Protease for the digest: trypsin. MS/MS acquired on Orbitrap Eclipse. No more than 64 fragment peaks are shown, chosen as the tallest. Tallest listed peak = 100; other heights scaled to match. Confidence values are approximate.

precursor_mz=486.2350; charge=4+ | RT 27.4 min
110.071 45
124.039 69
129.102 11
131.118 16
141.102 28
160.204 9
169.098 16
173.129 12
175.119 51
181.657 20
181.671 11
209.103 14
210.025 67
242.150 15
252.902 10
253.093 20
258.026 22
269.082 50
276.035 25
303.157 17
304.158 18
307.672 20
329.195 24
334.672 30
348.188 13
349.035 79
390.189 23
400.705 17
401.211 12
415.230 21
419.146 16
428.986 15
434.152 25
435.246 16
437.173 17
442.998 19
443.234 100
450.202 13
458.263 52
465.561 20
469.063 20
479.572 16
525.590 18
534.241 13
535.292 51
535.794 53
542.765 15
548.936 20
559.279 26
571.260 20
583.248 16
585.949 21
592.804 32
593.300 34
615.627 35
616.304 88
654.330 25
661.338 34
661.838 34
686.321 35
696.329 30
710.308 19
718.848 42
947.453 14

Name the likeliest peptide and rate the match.
1. PAEAHDHDGAVVEREPGR: very strong

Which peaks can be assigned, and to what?
110.071 immonium H
141.102 a_2
169.098 b_2
175.119 y_1
307.672 y_5++
329.195 y_3
437.173 b_8++
479.572 y_13+++
535.292 y_10++
535.794 y_10++ isotope
548.936 y_15+++
592.804 y_11++
615.627 y_17+++
661.338 y_12++
661.838 y_12++ isotope
718.848 y_13++

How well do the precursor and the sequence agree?
The mass error is +1.0 ppm, as the calculated m/z is 486.2345.

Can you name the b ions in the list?
b2 and b8.

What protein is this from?
Ribosome hibernation promotion factor (hpf, O05886), residues 146 to 163.